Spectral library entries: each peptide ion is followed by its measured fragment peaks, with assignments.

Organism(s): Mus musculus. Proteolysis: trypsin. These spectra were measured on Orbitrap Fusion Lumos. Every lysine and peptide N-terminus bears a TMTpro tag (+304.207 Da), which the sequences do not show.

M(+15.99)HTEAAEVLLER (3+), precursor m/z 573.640
- m/z = 110.071, intensity = 0.26, label = H immonium
- m/z = 175.118, intensity = 0.37, label = y1
- m/z = 203.102, intensity = 0.09, label = int TE-CO
- m/z = 230.169, intensity = 0.09
- m/z = 231.096, intensity = 0.10, label = int TE
- m/z = 287.134, intensity = 0.07, label = y2-NH3
- m/z = 302.134, intensity = 0.07, label = int TEA
- m/z = 304.160, intensity = 0.08, label = y2
- m/z = 355.200, intensity = 0.21
- m/z = 386.745, intensity = 0.08
- m/z = 388.250, intensity = 0.24
- m/z = 417.244, intensity = 0.18, label = y3
- m/z = 440.234, intensity = 0.09
- m/z = 450.774, intensity = 0.17
- m/z = 451.318, intensity = 0.08
- m/z = 452.248, intensity = 0.28, label = b1
- m/z = 497.314, intensity = 0.24
- m/z = 507.316, intensity = 0.19
- m/z = 525.308, intensity = 0.36, label = b2-CH4SO
- m/z = 530.328, intensity = 0.42, label = y4
- m/z = 561.311, intensity = 0.49, label = a2
- m/z = 580.350, intensity = 0.13
- m/z = 589.306, intensity = 0.46, label = b2
- m/z = 598.361, intensity = 0.14
- m/z = 608.345, intensity = 0.22
- m/z = 614.379, intensity = 0.08
- m/z = 626.355, intensity = 0.33, label = b3-CH4SO
- m/z = 629.395, intensity = 0.53, label = y5
- m/z = 644.348, intensity = 0.23
- m/z = 662.359, intensity = 0.16, label = a3
- m/z = 672.343, intensity = 0.32, label = b3-H2O
- m/z = 690.353, intensity = 0.37, label = b3
- m/z = 737.387, intensity = 0.26
- m/z = 755.397, intensity = 0.25, label = b4-CH4SO
- m/z = 758.438, intensity = 0.59, label = y6
- m/z = 773.389, intensity = 0.13
- m/z = 801.386, intensity = 0.23, label = b4-H2O
- m/z = 808.424, intensity = 0.12
- m/z = 819.396, intensity = 0.33, label = b4
- m/z = 826.434, intensity = 0.29, label = b5-CH4SO
- m/z = 829.475, intensity = 0.88, label = y7
- m/z = 872.422, intensity = 0.12, label = b5-H2O
- m/z = 890.432, intensity = 0.28, label = b5
- m/z = 897.472, intensity = 0.14, label = b6-CH4SO
- m/z = 900.510, intensity = 1.00, label = y8
- m/z = 917.499, intensity = 0.08
- m/z = 961.470, intensity = 0.20, label = b6
- m/z = 985.525, intensity = 0.15
- m/z = 986.524, intensity = 0.33
- m/z = 989.535, intensity = 0.32
- m/z = 1008.503, intensity = 0.09
- m/z = 1011.541, intensity = 0.13, label = y9-H2O
- m/z = 1026.514, intensity = 0.14, label = b7-CH4SO
- m/z = 1029.552, intensity = 0.79, label = y9
- m/z = 1072.500, intensity = 0.07, label = b7-H2O
- m/z = 1090.512, intensity = 0.25, label = b7
- m/z = 1130.600, intensity = 0.31, label = y10
- m/z = 1189.582, intensity = 0.07, label = b8
- m/z = 1249.646, intensity = 0.09, label = y11-H2O
- m/z = 1267.661, intensity = 0.09, label = y11
- m/z = 1636.893, intensity = 0.40
- m/z = 1654.903, intensity = 0.15
- m/z = 1681.922, intensity = 0.09
- m/z = 1700.890, intensity = 0.18
Match probability: 0.99

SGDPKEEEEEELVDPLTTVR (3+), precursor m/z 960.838
- m/z = 169.757, intensity = 0.02
- m/z = 175.118, intensity = 0.08, label = y1
- m/z = 183.148, intensity = 0.02
- m/z = 230.170, intensity = 0.10
- m/z = 232.176, intensity = 0.02
- m/z = 233.180, intensity = 0.05
- m/z = 257.161, intensity = 0.02, label = y2-NH3
- m/z = 259.092, intensity = 0.02, label = int EE
- m/z = 305.214, intensity = 0.08, label = whole tag
- m/z = 307.278, intensity = 0.02
- m/z = 323.226, intensity = 0.03
- m/z = 347.628, intensity = 0.02
- m/z = 388.288, intensity = 0.04
- m/z = 391.426, intensity = 0.02
- m/z = 392.246, intensity = 0.04, label = b1
- m/z = 416.575, intensity = 0.02
- m/z = 416.668, intensity = 0.02
- m/z = 424.288, intensity = 0.05
- m/z = 451.319, intensity = 0.05
- m/z = 452.282, intensity = 0.06
- m/z = 564.294, intensity = 0.31, label = b3
- m/z = 564.340, intensity = 0.03
- m/z = 582.996, intensity = 0.02
- m/z = 599.318, intensity = 0.03
- m/z = 642.391, intensity = 0.04
- m/z = 648.402, intensity = 0.02
- m/z = 662.368, intensity = 0.02
- m/z = 668.409, intensity = 0.02, label = y6-H2O
- m/z = 686.418, intensity = 1.00, label = y6
- m/z = 712.400, intensity = 0.02
- m/z = 740.890, intensity = 0.04, label = b8++
- m/z = 777.443, intensity = 0.03
- m/z = 801.451, intensity = 0.02, label = y7
- m/z = 805.913, intensity = 0.02
- m/z = 852.471, intensity = 0.07
- m/z = 869.936, intensity = 0.04, label = b10++
- m/z = 895.985, intensity = 0.02
- m/z = 900.506, intensity = 0.03, label = y8
- m/z = 920.009, intensity = 0.03
- m/z = 955.536, intensity = 0.02
- m/z = 967.494, intensity = 0.03
- m/z = 1005.553, intensity = 0.05
- m/z = 1013.591, intensity = 0.03, label = y9
- m/z = 1069.552, intensity = 0.05
- m/z = 1080.575, intensity = 0.03
- m/z = 1098.040, intensity = 0.05, label = b14++
- m/z = 1100.580, intensity = 0.02
- m/z = 1159.104, intensity = 0.04, label = y17++
- m/z = 1209.609, intensity = 0.02
- m/z = 1251.628, intensity = 0.03
- m/z = 1271.687, intensity = 0.03, label = y11
- m/z = 1552.809, intensity = 0.02
- m/z = 1632.797, intensity = 0.06
- m/z = 1696.880, intensity = 0.04
- m/z = 1699.907, intensity = 0.03
- m/z = 1747.871, intensity = 0.02
- m/z = 1760.885, intensity = 0.03
- m/z = 1766.885, intensity = 0.04
- m/z = 1857.023, intensity = 0.16
- m/z = 1867.906, intensity = 0.06, label = b11
- m/z = 1980.986, intensity = 0.02, label = b12
- m/z = 2196.078, intensity = 0.11
- m/z = 2318.204, intensity = 0.12
- m/z = 2720.357, intensity = 0.03
Match probability: 0.99

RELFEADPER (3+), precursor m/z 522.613
- m/z = 110.071, intensity = 0.04
- m/z = 112.087, intensity = 0.02, label = R-NH3 immonium
- m/z = 116.070, intensity = 0.02
- m/z = 120.080, intensity = 0.07, label = F immonium
- m/z = 158.092, intensity = 0.02, label = y1-NH3
- m/z = 175.118, intensity = 0.29, label = y1
- m/z = 175.127, intensity = 0.02
- m/z = 227.102, intensity = 0.03, label = int PE
- m/z = 230.169, intensity = 0.03
- m/z = 269.124, intensity = 0.02
- m/z = 281.685, intensity = 0.02
- m/z = 305.214, intensity = 0.04, label = whole tag
- m/z = 314.145, intensity = 0.01
- m/z = 323.224, intensity = 0.03
- m/z = 352.223, intensity = 0.01, label = b3++
- m/z = 383.203, intensity = 0.03, label = y3-H2O
- m/z = 384.186, intensity = 0.06, label = y3-NH3
- m/z = 401.213, intensity = 1.00, label = y3
- m/z = 425.758, intensity = 0.02, label = b4++
- m/z = 434.258, intensity = 0.01
- m/z = 444.288, intensity = 0.02
- m/z = 451.319, intensity = 0.04
- m/z = 476.280, intensity = 0.02
- m/z = 508.239, intensity = 0.03
- m/z = 516.240, intensity = 0.02, label = y4
- m/z = 567.335, intensity = 0.03
- m/z = 573.330, intensity = 0.09, label = b2-NH3
- m/z = 574.805, intensity = 0.02
- m/z = 582.807, intensity = 0.01
- m/z = 587.276, intensity = 0.06, label = y5
- m/z = 590.355, intensity = 0.03, label = b2
- m/z = 619.850, intensity = 0.01
- m/z = 631.836, intensity = 0.02, label = b8++
- m/z = 686.411, intensity = 0.08, label = b3-NH3
- m/z = 698.302, intensity = 0.02, label = y6-H2O
- m/z = 702.416, intensity = 0.04
- m/z = 716.319, intensity = 0.05, label = y6
- m/z = 776.479, intensity = 0.03
- m/z = 789.489, intensity = 0.02
- m/z = 824.423, intensity = 0.01
- m/z = 833.479, intensity = 0.03, label = b4-NH3
- m/z = 863.383, intensity = 0.04, label = y7
- m/z = 976.470, intensity = 0.02, label = y8
- m/z = 979.549, intensity = 0.06, label = b5
- m/z = 993.473, intensity = 0.01
- m/z = 1004.474, intensity = 0.08
- m/z = 1043.636, intensity = 0.13
- m/z = 1043.703, intensity = 0.15
- m/z = 1050.586, intensity = 0.06, label = b6
- m/z = 1067.615, intensity = 0.02
- m/z = 1093.629, intensity = 0.08
- m/z = 1105.510, intensity = 0.02, label = y9
- m/z = 1114.657, intensity = 0.02
- m/z = 1165.613, intensity = 0.96, label = b7
- m/z = 1231.578, intensity = 0.01
- m/z = 1243.686, intensity = 0.02
- m/z = 1250.712, intensity = 0.02
- m/z = 1253.712, intensity = 0.02
- m/z = 1254.717, intensity = 0.03
- m/z = 1256.717, intensity = 0.02
- m/z = 1363.716, intensity = 0.02, label = a9
- m/z = 1391.702, intensity = 0.04, label = b9
- m/z = 1404.684, intensity = 0.07
- m/z = 1404.824, intensity = 0.09
Match probability: 0.99